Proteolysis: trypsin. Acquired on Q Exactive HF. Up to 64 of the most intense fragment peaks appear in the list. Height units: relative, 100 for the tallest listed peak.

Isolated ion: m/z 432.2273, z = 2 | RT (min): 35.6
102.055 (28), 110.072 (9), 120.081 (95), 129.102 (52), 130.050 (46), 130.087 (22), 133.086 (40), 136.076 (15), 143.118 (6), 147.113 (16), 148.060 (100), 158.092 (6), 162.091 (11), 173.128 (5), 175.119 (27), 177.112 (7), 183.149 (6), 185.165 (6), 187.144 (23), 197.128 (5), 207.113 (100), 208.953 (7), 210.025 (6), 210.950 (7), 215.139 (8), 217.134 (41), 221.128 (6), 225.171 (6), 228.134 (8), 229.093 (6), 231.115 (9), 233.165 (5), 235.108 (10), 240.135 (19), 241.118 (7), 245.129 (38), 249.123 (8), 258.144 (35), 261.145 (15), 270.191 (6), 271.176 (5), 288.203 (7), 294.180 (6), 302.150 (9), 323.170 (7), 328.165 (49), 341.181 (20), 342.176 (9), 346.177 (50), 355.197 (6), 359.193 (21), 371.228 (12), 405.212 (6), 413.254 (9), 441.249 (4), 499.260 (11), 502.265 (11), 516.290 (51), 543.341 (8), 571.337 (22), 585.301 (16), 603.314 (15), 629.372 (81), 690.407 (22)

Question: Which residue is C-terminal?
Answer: E = glutamate.

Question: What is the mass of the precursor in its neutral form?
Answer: 862.440 Da, where the mass equals 2 times (m/z − 1.00728).

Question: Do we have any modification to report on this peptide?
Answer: Nope.

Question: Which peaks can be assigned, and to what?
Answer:
148.060,y(1) +E
261.145,y(2) +L
258.144,b(2) +KE
355.197,b(3) +P
502.265,b(4) +F
603.314,b(5) +T
130.050,y(1)-H2O
240.135,b(2)-H2O
241.118,b(2)-NH3
585.301,b(5)-H2O
328.165,internal PFT-H2O
346.177,internal PFT
102.055,imm E
120.081,imm F

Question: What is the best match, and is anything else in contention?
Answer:
1. KEPFTLE, probability 99%

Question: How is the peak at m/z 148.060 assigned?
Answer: The peak at m/z 148.060 is y(1): the last residue (E), charge 1+.

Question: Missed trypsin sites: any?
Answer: 1 in total, after K1.